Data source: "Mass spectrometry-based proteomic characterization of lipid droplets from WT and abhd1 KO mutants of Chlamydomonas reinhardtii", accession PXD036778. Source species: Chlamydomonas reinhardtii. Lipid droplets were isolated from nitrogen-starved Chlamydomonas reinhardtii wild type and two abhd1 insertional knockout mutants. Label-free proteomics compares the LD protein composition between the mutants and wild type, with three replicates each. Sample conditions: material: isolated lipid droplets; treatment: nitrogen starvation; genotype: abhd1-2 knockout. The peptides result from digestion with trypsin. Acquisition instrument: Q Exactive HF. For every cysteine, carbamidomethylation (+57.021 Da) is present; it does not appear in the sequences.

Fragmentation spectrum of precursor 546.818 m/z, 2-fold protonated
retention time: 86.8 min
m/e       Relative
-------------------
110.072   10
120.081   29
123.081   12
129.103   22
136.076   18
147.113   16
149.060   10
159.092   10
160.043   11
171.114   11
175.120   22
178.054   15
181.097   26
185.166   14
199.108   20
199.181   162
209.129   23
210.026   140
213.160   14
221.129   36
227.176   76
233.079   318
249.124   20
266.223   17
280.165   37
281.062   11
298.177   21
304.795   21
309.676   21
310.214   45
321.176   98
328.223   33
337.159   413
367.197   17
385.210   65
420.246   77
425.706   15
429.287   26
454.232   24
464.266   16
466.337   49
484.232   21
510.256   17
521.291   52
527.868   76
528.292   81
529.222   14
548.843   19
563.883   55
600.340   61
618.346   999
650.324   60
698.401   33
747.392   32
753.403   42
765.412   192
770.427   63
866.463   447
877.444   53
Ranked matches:
  LLTFPTVSSK (prob. 0.99)
Modified residues: none
Chemical formula: C51H85N11O15
Theoretical neutral mass: 1091.6227 Da
Explained intensity: 59%
Bond coverage: 7 of 9
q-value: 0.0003
Protein's organism: Chlamydomonas reinhardtii
Stretches of unproven order: none
Assignments: 147.113 = y1 +K, 321.176 = y3 +SS, 420.246 = y4 +V, 521.291 = y5 +T, 618.346 = y6 +P, 309.676 = y6++, 765.412 = y7 +F, 866.463 = y8 +T, 227.176 = b2 +LL, 328.223 = b3 +T, 129.103 = y1-H2O, 600.340 = y6-H2O, 310.214 = b3-H2O, 199.181 = a2, 171.114 = int. PT-CO, 181.097 = int. PT-H2O, 199.108 = int. PT, 221.129 = int. TF-CO, 249.124 = int. TF, 280.165 = int. PTV-H2O, 298.177 = int. PTV, 385.210 = int. PTVS, 120.081 = imm. F